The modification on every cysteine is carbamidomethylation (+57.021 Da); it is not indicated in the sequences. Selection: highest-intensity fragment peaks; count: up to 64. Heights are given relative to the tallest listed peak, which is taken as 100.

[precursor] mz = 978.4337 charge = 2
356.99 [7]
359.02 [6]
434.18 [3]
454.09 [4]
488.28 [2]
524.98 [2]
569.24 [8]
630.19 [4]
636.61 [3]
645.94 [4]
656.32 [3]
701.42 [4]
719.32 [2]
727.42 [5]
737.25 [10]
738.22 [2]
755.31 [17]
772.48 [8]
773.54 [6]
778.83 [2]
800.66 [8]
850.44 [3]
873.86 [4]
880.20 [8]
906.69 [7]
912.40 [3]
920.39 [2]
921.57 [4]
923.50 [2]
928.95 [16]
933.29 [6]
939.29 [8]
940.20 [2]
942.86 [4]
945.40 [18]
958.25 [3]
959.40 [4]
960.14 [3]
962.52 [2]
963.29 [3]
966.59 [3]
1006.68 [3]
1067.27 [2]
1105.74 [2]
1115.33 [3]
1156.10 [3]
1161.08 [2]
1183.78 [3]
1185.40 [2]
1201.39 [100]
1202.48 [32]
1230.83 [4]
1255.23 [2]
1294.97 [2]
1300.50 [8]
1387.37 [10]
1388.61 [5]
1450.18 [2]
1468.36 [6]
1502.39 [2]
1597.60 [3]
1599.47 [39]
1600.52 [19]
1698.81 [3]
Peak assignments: y3 +PSR at 359.02 | y4 +E at 488.28 | y6 +AA at 630.19 | y12 at 1201.39 | y13 +V at 1300.50 | y14 +S at 1387.37 | y15 +D at 1502.39 | y16 +P at 1599.47 | y17 +V at 1698.81 | b3 +PCV at 356.99 | b4 +P at 454.09 | b5 +D at 569.24 | b6 +S at 656.32 | b7 +V at 755.31 | b12 at 1255.23 | b15 +AAA at 1468.36 | b16 +E at 1597.60 | b7-H2O at 737.25 | b7-H2O iso1 at 738.22 | y12 iso1 at 1202.48 | y16 iso1 at 1600.52
Peptide: PCVPDSVPGCDAAAAEPSR (near certain, 99%)
PTMs: only the fixed ones
Molecular formula: C79H126N24O30S2
Precursor mass error: +0.8 ppm
Cleavages seen: 10 of 18
Protein: RNA cytosine C(5)-methyltransferase NSUN2 (Nsun2, Q1HFZ0)
Location: 739-757
Order not fixed by the main ion series: P1-C2, P8-A12, P17-R19

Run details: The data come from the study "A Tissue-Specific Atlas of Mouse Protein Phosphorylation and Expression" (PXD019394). The sample is from Mus musculus. Sample conditions: run type: fraction series; material: testis; extract: phosphopeptides, SCX-IMAC enrichment; fraction: 5. Proteins were digested with trypsin. Mass spectrometer LTQ Orbitrap, fragmentation CID. Low-resolution MS/MS; allow 0.5 m/z on fragment masses.